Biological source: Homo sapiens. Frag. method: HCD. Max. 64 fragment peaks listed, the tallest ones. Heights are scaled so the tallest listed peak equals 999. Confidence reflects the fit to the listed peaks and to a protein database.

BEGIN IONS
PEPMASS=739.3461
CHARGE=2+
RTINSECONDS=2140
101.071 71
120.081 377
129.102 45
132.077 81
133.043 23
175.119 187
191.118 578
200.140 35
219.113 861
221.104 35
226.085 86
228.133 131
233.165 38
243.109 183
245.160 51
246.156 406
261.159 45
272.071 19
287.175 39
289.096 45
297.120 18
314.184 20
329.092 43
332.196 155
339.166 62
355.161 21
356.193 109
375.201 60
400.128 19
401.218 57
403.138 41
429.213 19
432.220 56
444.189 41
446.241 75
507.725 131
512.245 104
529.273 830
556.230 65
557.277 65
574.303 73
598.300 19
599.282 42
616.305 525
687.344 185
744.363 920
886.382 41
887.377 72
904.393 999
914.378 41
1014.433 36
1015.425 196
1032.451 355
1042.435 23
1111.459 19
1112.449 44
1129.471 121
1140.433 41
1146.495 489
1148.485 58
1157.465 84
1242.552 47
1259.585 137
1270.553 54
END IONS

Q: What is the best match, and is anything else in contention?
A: {"AFLNQC[Carbamidomethyl]GASPGEAR": "99%"}

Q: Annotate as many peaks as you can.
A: Imm-Q = 101.07, Imm-F = 120.08, Imm-C(cam) = 133.04, y1 = 175.12, a2 = 191.12, int LN-CO = 200.14, b2 = 219.11, int LN = 228.13, int FL-CO = 233.17, int NQ = 243.11, y2 = 246.16, int FL = 261.16, int QC[Carbamidomethyl] = 289.10, b3-H2O = 314.18, b3 = 332.20, int PGEA = 355.16, int LNQ = 356.19, y3 = 375.20, int NQC[Carbamidomethyl] = 403.14, b4-NH3 = 429.21, y4 = 432.22, y9-NH3++ = 444.19, b4 = 446.24, y10-H2O++ = 507.73, y5-NH3 = 512.25, y5 = 529.27, b5-NH3 = 557.28, b5 = 574.30, y6-H2O = 598.30, y6-NH3 = 599.28, y6 = 616.31, y7 = 687.34, y8 = 744.36, y9-H2O = 886.38, y9 = 904.39, y10-H2O = 1014.43, y10-NH3 = 1015.43, y10 = 1032.45, y11-NH3 = 1129.47, y11 = 1146.50, y12-NH3 = 1242.55, y12 = 1259.59

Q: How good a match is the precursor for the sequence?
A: The calculated m/z equals 739.3463; accordingly, the error equals -0.2 ppm.

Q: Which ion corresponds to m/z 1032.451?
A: mz=1032.451; ion=y10; description=the last 10 residues (QCGASPGEAR), charge 1+

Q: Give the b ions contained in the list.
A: b2, b3, b4 and b5.